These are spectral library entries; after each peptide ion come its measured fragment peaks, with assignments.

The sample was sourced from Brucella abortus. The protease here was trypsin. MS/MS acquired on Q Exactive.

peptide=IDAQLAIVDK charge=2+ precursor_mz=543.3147
pic 120.08 intensité 6,
pic 129.10 intensité 16 y1-18,
pic 136.08 intensité 10,
pic 147.10 intensité 100,
pic 157.13 intensité 6,
pic 159.08 intensité 12,
pic 166.56 intensité 6,
pic 171.10 intensité 78,
pic 175.12 intensité 7,
pic 183.11 intensité 20,
pic 200.10 intensité 11 internal AQ,
pic 201.12 intensité 32 a2,
pic 203.13 intensité 9,
pic 211.87 intensité 24,
pic 229.12 intensité 54 b2,
pic 262.14 intensité 31 y2,
pic 298.21 intensité 6 internal LAI,
pic 313.19 intensité 6 internal AQL,
pic 315.13 intensité 6 internal DAQ,
pic 317.18 intensité 6,
pic 361.21 intensité 33 y3,
pic 384.22 intensité 7 internal AQLA,
pic 428.21 intensité 7 b4,
pic 474.29 intensité 20 y4,
pic 499.25 intensité 20,
pic 500.31 intensité 37,
pic 521.30 intensité 9,
pic 545.33 intensité 38 y5,
pic 658.42 intensité 40 y6,
pic 769.44 intensité 7 y7-17,
pic 857.51 intensité 42 y8,
pic 972.54 intensité 51 y9
Chance of being right: 99%

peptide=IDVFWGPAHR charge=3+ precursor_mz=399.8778
pic 120.08 intensité 52 imm. F,
pic 129.07 intensité 19,
pic 130.07 intensité 17,
pic 136.08 intensité 7,
pic 159.09 intensité 35 imm. W,
pic 175.11 intensité 38,
pic 183.11 intensité 6,
pic 187.11 intensité 33 internal DV-28,
pic 201.12 intensité 6 a2,
pic 207.11 intensité 8,
pic 210.15 intensité 5,
pic 215.10 intensité 18 internal DV,
pic 219.15 intensité 13,
pic 229.12 intensité 18 b2,
pic 306.16 intensité 14,
pic 353.67 intensité 16 y6-17(2+),
pic 383.22 intensité 7 y3,
pic 388.25 intensité 6,
pic 480.27 intensité 32 y4,
pic 537.29 intensité 100 y5,
pic 564.35 intensité 6,
pic 723.37 intensité 55 y6,
pic 775.43 intensité 25,
pic 870.44 intensité 23 y7
Chance of being right: 99%

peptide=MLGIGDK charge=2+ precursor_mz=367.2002
pic 129.10 intensité 18 y1-18,
pic 130.09 intensité 10 y1-17,
pic 143.12 intensité 17 internal LG-28,
pic 147.11 intensité 23 y1,
pic 169.13 intensité 4,
pic 171.11 intensité 12 internal LG,
pic 172.12 intensité 50,
pic 200.11 intensité 1,
pic 211.16 intensité 5,
pic 217.14 intensité 100 a2,
pic 226.12 intensité 4,
pic 228.13 intensité 5 internal GIG,
pic 240.13 intensité 2,
pic 244.13 intensité 3 y2-18,
pic 245.14 intensité 8 b2,
pic 262.14 intensité 16 y2,
pic 283.14 intensité 4,
pic 284.20 intensité 1,
pic 301.15 intensité 3 y3-18,
pic 302.15 intensité 4 b3,
pic 306.67 intensité 2,
pic 319.16 intensité 52 y3,
pic 343.17 intensité 9,
pic 432.25 intensité 13 y4,
pic 454.23 intensité 6,
pic 456.24 intensité 4,
pic 489.27 intensité 95 y5,
pic 584.35 intensité 3 y6-18,
pic 602.35 intensité 47 y6,
pic 612.34 intensité 4
Chance of being right: 99%

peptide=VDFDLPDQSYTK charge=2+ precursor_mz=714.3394
pic 120.08 intensité 34 imm. F,
pic 130.09 intensité 3 y1-17,
pic 136.08 intensité 3 imm. Y,
pic 147.11 intensité 3 y1,
pic 159.09 intensité 14,
pic 169.10 intensité 4,
pic 173.13 intensité 16,
pic 185.16 intensité 3,
pic 187.11 intensité 11 a2,
pic 201.12 intensité 9,
pic 210.99 intensité 11,
pic 215.10 intensité 23 b2,
pic 235.11 intensité 10 internal DF-28,
pic 244.11 intensité 4,
pic 263.10 intensité 20 internal DF,
pic 328.19 intensité 3,
pic 341.15 intensité 8 internal PDQ,
pic 378.13 intensité 27 internal DFD,
pic 411.22 intensité 3 y3,
pic 428.18 intensité 3 internal PDQS,
pic 443.22 intensité 3,
pic 477.20 intensité 12 b4,
pic 498.25 intensité 9 y4,
pic 562.28 intensité 3,
pic 563.25 intensité 3,
pic 573.23 intensité 3,
pic 608.31 intensité 3 y5-18,
pic 609.29 intensité 3 y5-17,
pic 626.31 intensité 10 y5,
pic 727.32 intensité 3,
pic 741.34 intensité 5 y6,
pic 791.40 intensité 4,
pic 798.37 intensité 3,
pic 820.38 intensité 4 y7-18,
pic 838.40 intensité 100 y7,
pic 869.46 intensité 3,
pic 951.47 intensité 20 y8,
pic 1066.52 intensité 15 y9,
pic 1213.57 intensité 12 y10,
pic 1290.67 intensité 3
Chance of being right: 99%

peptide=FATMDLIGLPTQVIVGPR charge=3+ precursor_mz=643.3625
pic 120.08 intensité 46 imm. F,
pic 136.08 intensité 4,
pic 147.10 intensité 4,
pic 152.06 intensité 5,
pic 171.11 intensité 12 internal IG,
pic 191.12 intensité 6 a2,
pic 199.11 intensité 18 internal PT,
pic 216.14 intensité 4,
pic 219.12 intensité 21,
pic 253.09 intensité 4,
pic 309.16 intensité 11 internal PTQ-18,
pic 312.17 intensité 5 y3-17,
pic 320.16 intensité 5 b3,
pic 327.17 intensité 20 internal PTQ,
pic 329.19 intensité 36 y3,
pic 348.12 intensité 7 internal TMD,
pic 360.16 intensité 4 internal MDL,
pic 375.74 intensité 4,
pic 399.23 intensité 4 internal DLIG,
pic 428.26 intensité 39 y4,
pic 474.79 intensité 4 y9-18(2+),
pic 475.28 intensité 5 y9-17(2+),
pic 483.79 intensité 19 y9(2+),
pic 541.35 intensité 49 y5,
pic 566.23 intensité 4 b5,
pic 634.29 intensité 5,
pic 640.42 intensité 45 y6,
pic 646.35 intensité 4,
pic 661.30 intensité 6 b6-18,
pic 676.38 intensité 26,
pic 679.32 intensité 5 b6,
pic 751.45 intensité 5 y7-17,
pic 768.48 intensité 38 y7,
pic 791.41 intensité 5,
pic 831.41 intensité 5 b8-18,
pic 849.42 intensité 6 b8,
pic 869.53 intensité 22 y8,
pic 879.50 intensité 6,
pic 926.51 intensité 4,
pic 944.49 intensité 5 b9-18,
pic 948.56 intensité 25 y9-18,
pic 966.58 intensité 100 y9,
pic 968.56 intensité 5,
pic 1039.60 intensité 6,
pic 1118.66 intensité 4 y11-18,
pic 1136.68 intensité 12 y11,
pic 1150.54 intensité 4,
pic 1967.91 intensité 4
Chance of being right: 99%